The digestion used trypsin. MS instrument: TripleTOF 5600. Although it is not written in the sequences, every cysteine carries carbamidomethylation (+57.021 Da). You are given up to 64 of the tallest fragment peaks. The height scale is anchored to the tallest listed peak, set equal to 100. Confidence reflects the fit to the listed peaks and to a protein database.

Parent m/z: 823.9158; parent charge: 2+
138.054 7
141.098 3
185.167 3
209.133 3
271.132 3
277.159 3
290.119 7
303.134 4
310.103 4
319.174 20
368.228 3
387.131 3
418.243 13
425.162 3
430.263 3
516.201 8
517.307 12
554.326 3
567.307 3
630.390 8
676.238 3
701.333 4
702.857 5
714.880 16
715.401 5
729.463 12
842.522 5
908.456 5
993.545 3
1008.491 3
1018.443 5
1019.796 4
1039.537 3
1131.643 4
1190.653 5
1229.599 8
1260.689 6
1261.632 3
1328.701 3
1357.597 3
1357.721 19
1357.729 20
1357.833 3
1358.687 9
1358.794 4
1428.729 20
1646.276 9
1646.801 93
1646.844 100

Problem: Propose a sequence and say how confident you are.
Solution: AM[+15.9949]APECELVIVVGSR (0.99)

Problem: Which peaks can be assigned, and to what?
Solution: y3 = 319.17, y13 = 1428.73, y12 = 1357.72, y13++ = 714.88, y4 = 418.24, y7 = 729.46, y5 = 517.31, y6 = 630.39, b11 = 1229.60, b3 = 290.12, b6 = 676.24

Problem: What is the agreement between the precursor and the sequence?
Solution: Expected m/z 823.9157; deviation +0.2 ppm.

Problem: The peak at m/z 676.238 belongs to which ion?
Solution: The identity of the m/z 676.238 peak is b6: the first 6 residues (AMAPEC), charge 1+.

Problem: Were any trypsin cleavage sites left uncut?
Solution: None were missed.

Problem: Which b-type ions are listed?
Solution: b3, b6 and b11.